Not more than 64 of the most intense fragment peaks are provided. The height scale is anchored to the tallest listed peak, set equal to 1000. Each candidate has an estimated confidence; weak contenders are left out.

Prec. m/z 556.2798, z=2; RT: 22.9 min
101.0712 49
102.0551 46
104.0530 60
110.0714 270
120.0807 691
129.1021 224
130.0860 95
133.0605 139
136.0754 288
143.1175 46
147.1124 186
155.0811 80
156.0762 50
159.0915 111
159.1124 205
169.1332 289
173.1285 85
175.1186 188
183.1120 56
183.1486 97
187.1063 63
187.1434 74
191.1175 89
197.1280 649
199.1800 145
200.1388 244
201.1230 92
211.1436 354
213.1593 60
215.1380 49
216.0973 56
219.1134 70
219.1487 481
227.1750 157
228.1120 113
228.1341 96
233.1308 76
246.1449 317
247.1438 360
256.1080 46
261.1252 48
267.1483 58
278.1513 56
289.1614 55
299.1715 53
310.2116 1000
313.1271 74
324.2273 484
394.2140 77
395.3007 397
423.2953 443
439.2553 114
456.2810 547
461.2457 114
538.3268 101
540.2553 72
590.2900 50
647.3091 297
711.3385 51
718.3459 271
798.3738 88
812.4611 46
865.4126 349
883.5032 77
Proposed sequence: VFFAGEATNR [99%]
Mods: none
Monoisotopic mass: 1110.5458 Da
Mass error: -0.7 ppm
Bond coverage: 7 of 9
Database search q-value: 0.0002
Peak labels: F immonium (120.0807), a2 (219.1487), b2 (247.1438), y8 (865.4126), y6 (647.3091), y7 (718.3459), y1 (175.1186), y4 (461.2457), b3 (394.2140), y2 (289.1614), y5 (590.2900), E immonium (102.0551)

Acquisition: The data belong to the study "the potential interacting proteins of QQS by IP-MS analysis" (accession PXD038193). The sample under study is from Arabidopsis thaliana. Enzymatic digestion was performed using trypsin. The fragmentation method was HCD, and the measurements were made on LTQ.